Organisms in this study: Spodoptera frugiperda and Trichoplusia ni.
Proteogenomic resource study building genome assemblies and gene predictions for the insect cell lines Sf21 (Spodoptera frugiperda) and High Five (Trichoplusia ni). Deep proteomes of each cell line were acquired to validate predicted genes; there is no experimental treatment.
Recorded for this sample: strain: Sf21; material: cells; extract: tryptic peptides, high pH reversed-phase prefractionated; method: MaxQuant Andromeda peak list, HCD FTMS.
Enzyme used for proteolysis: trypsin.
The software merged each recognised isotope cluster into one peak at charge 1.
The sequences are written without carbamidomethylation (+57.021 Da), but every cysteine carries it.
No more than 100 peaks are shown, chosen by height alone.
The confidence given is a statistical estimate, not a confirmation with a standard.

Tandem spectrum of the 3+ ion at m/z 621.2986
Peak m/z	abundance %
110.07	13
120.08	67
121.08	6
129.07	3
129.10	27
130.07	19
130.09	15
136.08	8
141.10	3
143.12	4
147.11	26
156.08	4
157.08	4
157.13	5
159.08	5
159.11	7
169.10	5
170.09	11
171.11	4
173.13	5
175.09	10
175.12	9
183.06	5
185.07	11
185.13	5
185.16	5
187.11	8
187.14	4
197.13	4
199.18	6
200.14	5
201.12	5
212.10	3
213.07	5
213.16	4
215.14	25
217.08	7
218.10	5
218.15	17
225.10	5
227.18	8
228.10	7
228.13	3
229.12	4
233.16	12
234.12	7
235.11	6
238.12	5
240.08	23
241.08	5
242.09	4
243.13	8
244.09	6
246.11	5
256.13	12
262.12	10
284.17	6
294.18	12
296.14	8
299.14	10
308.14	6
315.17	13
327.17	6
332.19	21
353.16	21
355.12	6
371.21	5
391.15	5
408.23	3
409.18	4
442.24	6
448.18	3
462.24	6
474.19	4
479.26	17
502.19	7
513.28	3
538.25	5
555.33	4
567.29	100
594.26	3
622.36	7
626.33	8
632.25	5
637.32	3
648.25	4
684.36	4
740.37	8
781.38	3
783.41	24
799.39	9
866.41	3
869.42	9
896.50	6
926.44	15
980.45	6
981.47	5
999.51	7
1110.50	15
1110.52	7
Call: LETDFEQSIDEIASHK (99%)
Modified residues: none
Calculated monoisotopic mass: 1860.8741 Da
Explained intensity: 25%
Cleavages seen: 9 of 15
Annotated peaks: y(1) (147.11), y(2) (284.17), y(3) (371.21), y(4) (442.24), y(5) (555.33), y(6) (684.36), y(7) (799.39), y(9) (999.51), b(2) (243.13), y(1)-H2O (129.10), y(1)-NH3 (130.09), y(7)-H2O (781.38), a(2) (215.14), int ASH (296.14), Imm-H (110.07), Imm-F (120.08), Imm-F iso1 (121.08)